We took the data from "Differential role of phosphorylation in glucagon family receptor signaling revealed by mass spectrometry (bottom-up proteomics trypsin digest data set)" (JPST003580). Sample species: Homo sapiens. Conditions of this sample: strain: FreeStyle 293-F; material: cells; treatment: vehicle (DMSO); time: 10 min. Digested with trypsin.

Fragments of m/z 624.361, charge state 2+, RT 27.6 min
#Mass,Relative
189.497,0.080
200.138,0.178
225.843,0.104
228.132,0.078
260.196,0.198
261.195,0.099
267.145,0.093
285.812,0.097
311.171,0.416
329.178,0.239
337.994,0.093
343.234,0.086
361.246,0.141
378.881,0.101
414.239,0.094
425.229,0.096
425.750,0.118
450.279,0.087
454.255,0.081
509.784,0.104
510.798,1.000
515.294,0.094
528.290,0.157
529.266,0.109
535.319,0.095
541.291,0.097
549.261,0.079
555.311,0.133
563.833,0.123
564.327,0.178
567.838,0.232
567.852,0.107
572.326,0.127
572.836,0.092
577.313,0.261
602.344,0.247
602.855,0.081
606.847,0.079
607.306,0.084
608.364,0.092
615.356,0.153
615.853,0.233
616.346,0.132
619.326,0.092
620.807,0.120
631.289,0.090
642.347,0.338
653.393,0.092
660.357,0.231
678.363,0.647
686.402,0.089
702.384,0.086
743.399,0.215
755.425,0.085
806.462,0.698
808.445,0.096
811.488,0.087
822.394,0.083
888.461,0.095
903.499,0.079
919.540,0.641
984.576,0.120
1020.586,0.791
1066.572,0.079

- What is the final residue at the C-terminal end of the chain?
  The residue is lysine (K).

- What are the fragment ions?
  260.196,y2 +LK
361.246,y3 +T
577.313,y5 +ES
678.363,y6 +T
806.462,y7 +K
919.540,y8 +I
1020.586,y9 +T
510.798,y9^2
228.132,b2 +NL
329.178,b3 +T
343.234,y3-H2O
660.357,y6-H2O
311.171,b3-H2O
425.229,b4-NH3
653.393,b6-H2O
200.138,a2
615.356,precursor-H2O^2
615.853,precursor-NH3^2

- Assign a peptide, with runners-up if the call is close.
  NLTIKTESTLK - 0.99